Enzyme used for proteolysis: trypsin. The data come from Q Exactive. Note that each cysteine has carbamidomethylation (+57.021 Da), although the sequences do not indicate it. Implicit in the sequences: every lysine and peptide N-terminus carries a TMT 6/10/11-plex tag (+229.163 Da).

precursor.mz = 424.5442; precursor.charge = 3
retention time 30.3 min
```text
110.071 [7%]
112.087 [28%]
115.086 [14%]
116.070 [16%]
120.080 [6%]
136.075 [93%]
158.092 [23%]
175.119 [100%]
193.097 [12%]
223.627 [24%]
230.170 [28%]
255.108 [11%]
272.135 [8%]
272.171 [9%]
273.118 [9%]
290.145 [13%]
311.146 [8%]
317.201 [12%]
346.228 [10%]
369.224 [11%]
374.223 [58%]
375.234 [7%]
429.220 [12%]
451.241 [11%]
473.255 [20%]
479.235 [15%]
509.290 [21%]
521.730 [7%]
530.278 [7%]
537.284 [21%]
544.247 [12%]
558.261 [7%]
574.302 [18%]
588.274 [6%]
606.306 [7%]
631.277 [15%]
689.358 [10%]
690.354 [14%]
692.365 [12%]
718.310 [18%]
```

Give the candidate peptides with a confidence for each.
SGYSSDRDR
Reliability: confident

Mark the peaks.
175.119 is y1, 290.145 is y2, 223.627 is y3²⁺, 317.201 is b1, 374.223 is b2, 537.284 is b3, 158.092 is y1-NH3, 272.135 is y2-H2O, 273.118 is y2-NH3, 429.220 is y3-NH3, 544.247 is y4-NH3, 631.277 is y5-NH3, 718.310 is y6-NH3, 606.306 is b4-H2O, 346.228 is a2, 509.290 is a3, 112.087 is Imm-R-NH3, 136.075 is Imm-Y, 230.170 is whole tag

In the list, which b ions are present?
b1, b2 and b3.

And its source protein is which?
Probable ATP-dependent RNA helicase DDX5 (DDX5, P17844), residues 2 to 10.